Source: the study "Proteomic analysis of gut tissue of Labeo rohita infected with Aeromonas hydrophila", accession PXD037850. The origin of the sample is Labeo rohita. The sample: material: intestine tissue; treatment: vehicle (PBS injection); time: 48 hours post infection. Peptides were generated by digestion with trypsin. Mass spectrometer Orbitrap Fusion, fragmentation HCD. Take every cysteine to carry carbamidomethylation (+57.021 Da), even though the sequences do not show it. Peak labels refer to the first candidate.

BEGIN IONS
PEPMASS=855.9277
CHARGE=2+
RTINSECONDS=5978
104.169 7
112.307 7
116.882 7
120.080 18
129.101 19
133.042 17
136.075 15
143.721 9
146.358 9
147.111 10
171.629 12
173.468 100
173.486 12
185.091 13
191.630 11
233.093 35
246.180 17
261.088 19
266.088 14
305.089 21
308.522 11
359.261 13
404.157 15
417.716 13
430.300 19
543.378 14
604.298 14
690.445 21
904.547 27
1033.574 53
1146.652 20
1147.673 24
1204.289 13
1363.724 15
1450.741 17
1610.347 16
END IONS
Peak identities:
  120.080 imm. F
  129.101 y1-H2O
  133.042 imm. C(cam)
  147.111 y1
  233.093 a2
  246.180 y2
  261.088 b2
  305.089 SGC internal
  359.261 y3
  430.300 y4
  543.378 y5
  690.445 y6
  904.547 y8
  1033.574 y9
  1146.652 y10
  1363.724 y12
  1450.741 y13
Proposed peptides:
* EMSGCLEDVFLAIVK	99%
Mods: only the fixed ones
Formula: C75H123N17O24S2
Theoretical neutral mass: 1709.8368 Da
Mass error: +2.3 ppm
Explained intensity: 52%
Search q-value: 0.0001
Protein: Annexin (ROHU_022198, A0A498M537)